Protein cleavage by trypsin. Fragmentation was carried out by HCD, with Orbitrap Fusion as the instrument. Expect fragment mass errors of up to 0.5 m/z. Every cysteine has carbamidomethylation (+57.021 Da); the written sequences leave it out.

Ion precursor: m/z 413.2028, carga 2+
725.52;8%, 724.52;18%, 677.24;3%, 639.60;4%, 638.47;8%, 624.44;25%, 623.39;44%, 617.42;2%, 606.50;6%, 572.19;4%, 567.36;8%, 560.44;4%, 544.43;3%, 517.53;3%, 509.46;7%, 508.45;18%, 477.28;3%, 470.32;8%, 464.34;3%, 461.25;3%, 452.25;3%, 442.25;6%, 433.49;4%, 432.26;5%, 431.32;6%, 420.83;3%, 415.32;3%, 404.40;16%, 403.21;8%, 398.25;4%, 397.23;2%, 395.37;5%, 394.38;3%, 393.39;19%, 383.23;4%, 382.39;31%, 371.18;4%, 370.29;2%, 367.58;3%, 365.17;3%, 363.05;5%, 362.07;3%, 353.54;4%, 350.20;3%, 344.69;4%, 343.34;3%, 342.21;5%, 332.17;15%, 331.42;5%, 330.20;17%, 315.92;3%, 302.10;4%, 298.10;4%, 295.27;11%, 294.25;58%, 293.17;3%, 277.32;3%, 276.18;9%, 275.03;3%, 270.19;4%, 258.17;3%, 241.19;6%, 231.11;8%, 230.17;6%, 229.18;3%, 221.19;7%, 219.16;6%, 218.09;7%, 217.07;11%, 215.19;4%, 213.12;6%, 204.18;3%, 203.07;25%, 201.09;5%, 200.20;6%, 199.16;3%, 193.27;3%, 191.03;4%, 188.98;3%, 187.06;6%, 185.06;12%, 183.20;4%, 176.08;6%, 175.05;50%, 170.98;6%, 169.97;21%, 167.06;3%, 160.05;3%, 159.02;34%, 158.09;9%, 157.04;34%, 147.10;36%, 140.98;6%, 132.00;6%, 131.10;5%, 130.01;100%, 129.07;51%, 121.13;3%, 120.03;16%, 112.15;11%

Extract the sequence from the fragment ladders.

In neutral form, the 2+ precursor at m/z 413.2028 has a mass of 824.391 Da.

y series, C-terminal residue first, counted from water plus a proton (19.018):
y1 147.10: +128.08 = K/Q
y2 294.25: +147.15 = F
y3 393.39: +99.14 = V
y4 508.45: +115.06 = D
y5 623.39: +114.94 = D
y6 724.52: +101.13 = T
Subtracting the last y ion from MH+: 100.88 = T

matched_peptide = TTDDVFK; calculated_mass = 824.392 Da. Note that the steps do not separate K from Q.

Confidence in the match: 0.99
Marked peaks: 120.03 = Imm-F | 129.07 = y1-H2O | 147.10 = y1 | 175.05 = a2 | 185.06 = b2-H2O | 203.07 = b2 | 276.18 = y2-H2O | 294.25 = y2 | 393.39 = y3 | 394.38 = y3 13C | 404.40 = precursor-H2O^2 | 508.45 = y4 | 509.46 = y4 13C | 623.39 = y5 | 724.52 = y6 | 725.52 = y6 13C